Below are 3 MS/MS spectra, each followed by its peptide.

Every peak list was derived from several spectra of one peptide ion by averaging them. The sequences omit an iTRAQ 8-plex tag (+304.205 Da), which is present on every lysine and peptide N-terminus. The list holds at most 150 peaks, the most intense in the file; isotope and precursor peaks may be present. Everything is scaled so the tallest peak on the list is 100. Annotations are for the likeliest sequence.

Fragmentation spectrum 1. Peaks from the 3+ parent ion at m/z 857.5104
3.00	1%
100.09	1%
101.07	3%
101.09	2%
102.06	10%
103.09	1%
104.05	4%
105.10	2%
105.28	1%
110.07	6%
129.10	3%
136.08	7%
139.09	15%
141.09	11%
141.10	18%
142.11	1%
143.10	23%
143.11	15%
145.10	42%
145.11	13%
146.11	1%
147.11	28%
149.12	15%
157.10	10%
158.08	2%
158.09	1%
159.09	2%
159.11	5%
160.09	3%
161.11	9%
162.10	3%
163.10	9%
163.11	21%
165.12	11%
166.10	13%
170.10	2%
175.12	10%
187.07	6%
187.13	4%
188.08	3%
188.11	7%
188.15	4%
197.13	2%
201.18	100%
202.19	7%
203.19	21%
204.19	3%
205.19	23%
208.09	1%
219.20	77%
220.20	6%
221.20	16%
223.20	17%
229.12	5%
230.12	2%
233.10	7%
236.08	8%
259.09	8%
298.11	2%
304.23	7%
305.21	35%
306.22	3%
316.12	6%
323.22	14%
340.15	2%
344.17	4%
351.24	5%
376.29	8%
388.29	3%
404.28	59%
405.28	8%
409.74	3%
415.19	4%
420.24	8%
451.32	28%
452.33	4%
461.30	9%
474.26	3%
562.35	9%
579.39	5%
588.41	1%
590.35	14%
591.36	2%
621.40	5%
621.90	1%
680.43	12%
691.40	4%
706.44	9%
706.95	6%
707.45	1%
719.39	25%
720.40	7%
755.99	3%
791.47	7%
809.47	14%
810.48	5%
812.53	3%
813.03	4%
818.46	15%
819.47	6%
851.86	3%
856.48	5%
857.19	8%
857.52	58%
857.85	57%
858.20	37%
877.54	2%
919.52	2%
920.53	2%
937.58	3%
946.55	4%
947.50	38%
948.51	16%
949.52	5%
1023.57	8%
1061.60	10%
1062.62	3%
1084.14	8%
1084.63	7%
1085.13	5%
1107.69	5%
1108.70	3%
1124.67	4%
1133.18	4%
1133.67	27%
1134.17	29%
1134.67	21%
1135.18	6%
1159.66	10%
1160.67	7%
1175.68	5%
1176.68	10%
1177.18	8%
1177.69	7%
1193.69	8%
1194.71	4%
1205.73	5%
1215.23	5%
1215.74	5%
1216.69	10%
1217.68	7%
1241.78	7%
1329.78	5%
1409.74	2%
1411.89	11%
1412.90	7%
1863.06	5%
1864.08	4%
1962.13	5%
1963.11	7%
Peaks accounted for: [(451.32, "y1"), (579.39, "y2"), (680.43, "y3"), (809.47, "y4"), (1241.78, "y5"), (621.40, "y5++"), (1411.89, "y7"), (706.44, "y7++"), (755.99, "y8++"), (812.53, "y9++"), (1084.14, "y14++"), (404.28, "b1"), (461.30, "b2"), (590.35, "b3"), (719.39, "b4"), (818.46, "b5"), (947.50, "b6"), (1159.66, "b8"), (1216.69, "b9"), (1329.78, "b10"), (791.47, "y4-H2O"), (376.29, "a1"), (562.35, "a3"), (691.40, "a4"), (919.52, "a6"), (857.52, "prec+++"), (298.11, "internal GEE-H2O"), (316.12, "internal GEE"), (415.19, "internal GEEV"), (101.07, "immonium Q"), (102.06, "immonium E"), (305.21, "whole tag"), (306.22, "whole tag M+1"), (405.28, "b1 M+1"), (452.33, "y1 M+1"), (591.36, "b3 M+1"), (621.90, "y5++ M+1"), (706.95, "y7++ M+1"), (707.45, "y7++ M+2"), (720.40, "b4 M+1"), (810.48, "y4 M+1"), (813.03, "y9++ M+1"), (819.47, "b5 M+1"), (857.85, "prec+++ M+1"), (920.53, "a6 M+1"), (948.51, "b6 M+1"), (949.52, "b6 M+2"), (1084.63, "y14++ M+1"), (1085.13, "y14++ M+2"), (1160.67, "b8 M+1"), (1217.68, "b9 M+1"), (1412.90, "y7 M+1")]
Rank 1: VGEEVEIVGIKETQK
Match confidence: secure
Share of listed intensity explained: 39%
Cleavages seen: 14 of 14
Order not fixed by the main ion series: none

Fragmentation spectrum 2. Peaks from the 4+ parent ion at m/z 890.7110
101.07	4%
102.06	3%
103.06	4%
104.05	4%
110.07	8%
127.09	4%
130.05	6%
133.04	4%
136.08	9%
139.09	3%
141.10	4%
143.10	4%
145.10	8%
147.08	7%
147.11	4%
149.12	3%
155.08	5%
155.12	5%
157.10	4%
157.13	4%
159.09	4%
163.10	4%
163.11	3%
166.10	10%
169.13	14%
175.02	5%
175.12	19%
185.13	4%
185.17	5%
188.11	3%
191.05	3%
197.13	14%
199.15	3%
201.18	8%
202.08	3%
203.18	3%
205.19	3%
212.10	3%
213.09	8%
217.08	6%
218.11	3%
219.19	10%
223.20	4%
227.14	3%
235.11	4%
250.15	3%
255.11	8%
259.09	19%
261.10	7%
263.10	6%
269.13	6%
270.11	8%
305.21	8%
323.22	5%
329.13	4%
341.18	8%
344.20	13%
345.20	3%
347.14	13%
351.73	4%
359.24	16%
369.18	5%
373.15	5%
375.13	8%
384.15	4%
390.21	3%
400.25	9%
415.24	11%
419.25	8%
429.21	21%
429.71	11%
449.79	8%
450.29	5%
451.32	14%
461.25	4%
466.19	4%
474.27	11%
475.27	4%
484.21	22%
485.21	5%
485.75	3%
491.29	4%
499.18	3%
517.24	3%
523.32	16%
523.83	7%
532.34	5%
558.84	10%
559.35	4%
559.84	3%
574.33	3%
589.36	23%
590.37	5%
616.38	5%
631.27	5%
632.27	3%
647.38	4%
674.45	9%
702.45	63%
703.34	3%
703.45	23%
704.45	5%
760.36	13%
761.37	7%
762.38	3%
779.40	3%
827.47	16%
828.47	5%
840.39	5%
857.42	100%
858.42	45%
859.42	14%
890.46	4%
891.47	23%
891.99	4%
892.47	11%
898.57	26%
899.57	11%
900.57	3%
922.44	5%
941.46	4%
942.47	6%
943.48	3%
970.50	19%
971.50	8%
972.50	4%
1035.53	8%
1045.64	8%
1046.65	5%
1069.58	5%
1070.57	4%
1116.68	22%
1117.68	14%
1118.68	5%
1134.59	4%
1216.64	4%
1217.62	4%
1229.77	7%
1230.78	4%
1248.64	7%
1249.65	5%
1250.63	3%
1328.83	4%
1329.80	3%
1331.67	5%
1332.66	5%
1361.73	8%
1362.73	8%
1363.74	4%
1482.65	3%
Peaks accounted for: [(175.12, "y1"), (359.24, "y3"), (474.27, "y4"), (703.34, "y6"), (760.36, "y7"), (857.42, "y8"), (429.21, "y8++"), (970.50, "y9"), (485.75, "y9++"), (1216.64, "y11"), (1331.67, "y12"), (419.25, "b1"), (532.34, "b2"), (589.36, "b3"), (702.45, "b4"), (898.57, "b6"), (1045.64, "b7"), (1116.68, "b8"), (1229.77, "b9"), (1328.83, "b10"), (840.39, "y8-NH3"), (674.45, "a4"), (127.09, "internal PG-CO"), (155.08, "internal PG"), (157.10, "internal GV"), (157.13, "internal AI-CO"), (169.13, "internal PV-CO"), (185.13, "internal AI"), (197.13, "internal PV"), (202.08, "internal NS"), (213.09, "internal DP"), (217.08, "internal DT"), (235.11, "internal DF-CO"), (263.10, "internal DF"), (269.13, "internal PGN"), (270.11, "internal PDG"), (344.20, "internal PVF"), (369.18, "internal PDGV"), (384.15, "internal PGND"), (415.24, "internal PVFA"), (461.25, "internal VDFV"), (484.21, "internal PDGVD"), (499.18, "internal PGNDD"), (631.27, "internal PDGVDF"), (305.21, "whole tag"), (345.20, "internal PVF M+1"), (429.71, "y8++ M+1"), (475.27, "y4 M+1"), (485.21, "internal PDGVD M+1"), (590.37, "b3 M+1"), (632.27, "internal PDGVDF M+1"), (703.45, "b4 M+1"), (704.45, "b4 M+2"), (761.37, "y7 M+1"), (858.42, "y8 M+1"), (859.42, "y8 M+2"), (899.57, "b6 M+1"), (900.57, "b6 M+2"), (971.50, "y9 M+1"), (972.50, "y9 M+2"), (1046.65, "b7 M+1"), (1117.68, "b8 M+1"), (1118.68, "b8 M+2"), (1217.62, "y11 M+1"), (1230.78, "b9 M+1"), (1332.66, "y12 M+1")]
Rank 1: NLGIPVFAIVDTNSDPDGVDFVIPGNDDAIR
Match confidence: secure
Share of listed intensity explained: 60%
Cleavages seen: 18 of 30
Order not fixed by the main ion series: P5-V6, D11-V19, F21-V22, N26-D27, A29-I30

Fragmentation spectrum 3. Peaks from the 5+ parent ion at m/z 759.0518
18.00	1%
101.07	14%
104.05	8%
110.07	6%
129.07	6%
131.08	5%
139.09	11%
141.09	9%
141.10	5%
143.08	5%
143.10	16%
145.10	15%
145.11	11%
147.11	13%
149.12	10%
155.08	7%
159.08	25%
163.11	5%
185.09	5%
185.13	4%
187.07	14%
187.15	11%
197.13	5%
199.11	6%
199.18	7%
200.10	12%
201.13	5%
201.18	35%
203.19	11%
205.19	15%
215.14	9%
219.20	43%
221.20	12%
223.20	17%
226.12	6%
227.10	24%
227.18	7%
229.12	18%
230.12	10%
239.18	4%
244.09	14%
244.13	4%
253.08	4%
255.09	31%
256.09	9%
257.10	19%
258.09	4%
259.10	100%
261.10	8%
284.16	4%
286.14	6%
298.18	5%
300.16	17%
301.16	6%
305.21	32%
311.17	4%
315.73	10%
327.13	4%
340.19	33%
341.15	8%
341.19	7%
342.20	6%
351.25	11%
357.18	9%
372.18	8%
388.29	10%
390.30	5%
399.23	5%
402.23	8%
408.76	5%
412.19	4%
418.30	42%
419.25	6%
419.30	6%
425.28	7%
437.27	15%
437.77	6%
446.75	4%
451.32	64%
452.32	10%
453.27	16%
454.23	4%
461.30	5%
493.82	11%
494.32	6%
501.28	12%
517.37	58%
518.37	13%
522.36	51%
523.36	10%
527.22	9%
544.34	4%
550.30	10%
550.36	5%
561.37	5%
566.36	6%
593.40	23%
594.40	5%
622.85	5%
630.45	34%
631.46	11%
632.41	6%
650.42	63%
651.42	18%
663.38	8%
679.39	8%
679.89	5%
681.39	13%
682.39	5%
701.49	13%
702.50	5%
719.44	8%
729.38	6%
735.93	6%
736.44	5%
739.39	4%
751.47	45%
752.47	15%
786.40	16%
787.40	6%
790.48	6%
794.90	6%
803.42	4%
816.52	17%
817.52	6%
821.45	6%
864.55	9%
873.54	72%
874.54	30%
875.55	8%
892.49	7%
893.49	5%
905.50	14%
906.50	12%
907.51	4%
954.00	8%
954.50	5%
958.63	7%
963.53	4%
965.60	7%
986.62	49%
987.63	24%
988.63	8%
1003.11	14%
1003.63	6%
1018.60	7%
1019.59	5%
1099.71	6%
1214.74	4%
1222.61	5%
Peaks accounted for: [(451.32, "y1"), (522.36, "y2"), (593.40, "y3"), (650.42, "y4"), (751.47, "y5"), (864.55, "y6"), (965.60, "y7"), (418.30, "b1"), (517.37, "b2"), (630.45, "b3"), (701.49, "b4"), (816.52, "b5"), (873.54, "b6"), (986.62, "b7"), (1099.71, "b8"), (1214.74, "b9"), (632.41, "y4-H2O"), (390.30, "a1"), (958.63, "a7"), (200.10, "internal GAA"), (226.12, "internal AAT-H2O"), (230.12, "internal ASA"), (244.09, "internal ADG"), (244.13, "internal AAT"), (286.14, "internal DGL"), (300.16, "internal LAD"), (340.19, "internal PEL"), (342.20, "internal LID"), (357.18, "internal LADG"), (399.23, "internal VLAD"), (453.27, "internal PELI"), (566.36, "internal PELII"), (681.39, "internal PELIID"), (719.44, "internal SAQK"), (101.07, "immonium Q"), (305.21, "whole tag"), (301.16, "internal LAD M+1"), (341.19, "internal PEL M+1"), (419.30, "b1 M+1"), (452.32, "y1 M+1"), (518.37, "b2 M+1"), (523.36, "y2 M+1"), (594.40, "y3 M+1"), (631.46, "b3 M+1"), (651.42, "y4 M+1"), (682.39, "internal PELIID M+1"), (702.50, "b4 M+1"), (752.47, "y5 M+1"), (817.52, "b5 M+1"), (874.54, "b6 M+1"), (875.55, "b6 M+2"), (987.63, "b7 M+1"), (988.63, "b7 M+2")]
Rank 1: LVLADGLIDASAQKPELIIDAATLTGAAK
Match confidence: secure
Share of listed intensity explained: 50%
Cleavages seen: 16 of 28
Order not fixed by the main ion series: A10-A22

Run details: This sample is of Escherichia coli origin. How were the ions fragmented? By HCD.